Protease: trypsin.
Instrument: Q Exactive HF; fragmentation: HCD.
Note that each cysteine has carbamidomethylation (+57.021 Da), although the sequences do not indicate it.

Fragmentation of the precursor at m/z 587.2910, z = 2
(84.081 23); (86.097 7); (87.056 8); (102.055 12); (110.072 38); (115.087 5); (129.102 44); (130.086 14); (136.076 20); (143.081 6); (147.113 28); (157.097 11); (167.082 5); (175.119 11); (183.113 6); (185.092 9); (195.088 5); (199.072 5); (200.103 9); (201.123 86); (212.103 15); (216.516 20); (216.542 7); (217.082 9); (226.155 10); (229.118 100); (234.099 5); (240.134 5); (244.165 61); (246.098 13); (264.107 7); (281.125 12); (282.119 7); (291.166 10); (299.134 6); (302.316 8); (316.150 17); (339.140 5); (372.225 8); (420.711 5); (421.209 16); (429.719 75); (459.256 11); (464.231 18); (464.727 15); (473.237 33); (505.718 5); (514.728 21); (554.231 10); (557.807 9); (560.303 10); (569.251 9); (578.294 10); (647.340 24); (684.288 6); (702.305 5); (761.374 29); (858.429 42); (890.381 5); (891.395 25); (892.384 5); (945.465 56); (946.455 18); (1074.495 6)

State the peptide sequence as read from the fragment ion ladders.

Precursor (2+) at m/z 587.2910: neutral mass 1172.567 Da.

y series, reading in from the C-terminus, initial value water plus a proton (19.018):
y1 147.113: +128.095 = K
y2 244.165: +97.052 = P
y? 372.225: +128.060 = a mass that would fit Q, or A + G
y? 459.256: +87.031 = S
y? 560.303: +101.047 = T
y? 647.340: +87.037 = S
y? 761.374: +114.034 = N
y? 858.429: +97.055 = P
y? 945.465: +87.036 = S
Mass difference, last y ion to MH+: 228.11 = a mass that would fit D + L/I, or E + V, or M + P

Take a proton (1.007) as the start and read the b series from the N-terminus:
b2 229.118: +228.111 = a mass that would fit D + L/I, or E + V, or M + P
b3 316.150: +87.032 = S

These steps get as far as [gap 228.111]SPNSTS[gap 128.060]PK, leaving the gaps open.

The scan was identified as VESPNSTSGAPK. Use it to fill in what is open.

228.111: VE, 228.111 by calculation
128.060: GA, 128.059 by calculation
The whole peptide comes to 1172.567 Da, against 1172.567 measured.

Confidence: confident, 99%
Interpreted peaks: b2 at 229.12; a2 at 201.12; y9++ at 429.72; y2 at 244.17; y10 at 945.47; y1-H2O at 129.10; y9 at 858.43; y10++ at 473.24; y8 at 761.37; y1 at 147.11; y7 at 647.34; K-NH3 immonium at 84.08; y10-H2O++ at 464.23; b3 at 316.15; y9-NH3++ at 421.21; internal PN at 212.10; y10-NH3++ at 464.73; y1-NH3 at 130.09; internal SPN-H2O at 281.13; E immonium at 102.06; internal SP-CO at 157.10; y5 at 459.26; y6 at 560.30; y2-H2O at 226.16; internal ES at 217.08; internal SP at 185.09; y4 at 372.23; N immonium at 87.06; internal SPN at 299.13; y9-H2O++ at 420.71; internal ES-H2O at 199.07; internal SP-H2O at 167.08